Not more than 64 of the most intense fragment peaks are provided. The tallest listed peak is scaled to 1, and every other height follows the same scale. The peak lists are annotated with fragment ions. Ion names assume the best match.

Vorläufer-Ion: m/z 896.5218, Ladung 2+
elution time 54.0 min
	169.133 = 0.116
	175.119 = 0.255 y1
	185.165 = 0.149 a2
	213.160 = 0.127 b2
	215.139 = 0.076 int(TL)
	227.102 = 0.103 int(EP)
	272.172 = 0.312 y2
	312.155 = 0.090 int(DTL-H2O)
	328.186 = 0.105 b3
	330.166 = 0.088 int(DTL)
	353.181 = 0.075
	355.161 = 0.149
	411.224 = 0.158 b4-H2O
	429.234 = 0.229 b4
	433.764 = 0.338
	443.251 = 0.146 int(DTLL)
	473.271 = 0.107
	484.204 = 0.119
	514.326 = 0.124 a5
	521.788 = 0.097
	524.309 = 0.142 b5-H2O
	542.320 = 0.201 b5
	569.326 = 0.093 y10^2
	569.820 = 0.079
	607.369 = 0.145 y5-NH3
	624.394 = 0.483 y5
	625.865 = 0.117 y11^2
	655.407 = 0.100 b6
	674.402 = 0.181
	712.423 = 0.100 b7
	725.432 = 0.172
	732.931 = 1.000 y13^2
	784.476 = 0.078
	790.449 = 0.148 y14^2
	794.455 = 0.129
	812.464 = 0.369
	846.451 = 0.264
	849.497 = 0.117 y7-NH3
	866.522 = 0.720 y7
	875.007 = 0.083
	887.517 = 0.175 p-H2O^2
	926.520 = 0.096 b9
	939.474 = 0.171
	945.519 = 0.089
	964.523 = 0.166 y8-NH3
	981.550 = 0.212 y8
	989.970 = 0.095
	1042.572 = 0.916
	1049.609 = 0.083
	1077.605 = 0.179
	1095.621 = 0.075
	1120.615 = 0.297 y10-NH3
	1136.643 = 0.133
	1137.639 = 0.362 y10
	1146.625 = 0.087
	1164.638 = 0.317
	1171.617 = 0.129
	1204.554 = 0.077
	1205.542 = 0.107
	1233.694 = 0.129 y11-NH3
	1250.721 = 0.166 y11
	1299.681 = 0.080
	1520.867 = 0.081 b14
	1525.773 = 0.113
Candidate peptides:
* LVDTLLGVDLEPVRPR, very strong
Explained intensity: 58%
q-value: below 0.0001
Source protein: L-cysteine:1D-myo-inositol 2-amino-2-deoxy-alpha-D-glucopyranoside ligase (mshC, Q0RLV2)
Taxon: Frankia alni
Precursor neutral mass: 1791.029 Da

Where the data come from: Origin (species): Frankia alni ACN14a. Proteins briefly run into SDS-PAGE, excised as a single band, trypsin-digested; peptides analysed by nanoLC-MS/MS on a Q Exactive HF. Sample details: strain: ACN14a. Protease used: trypsin.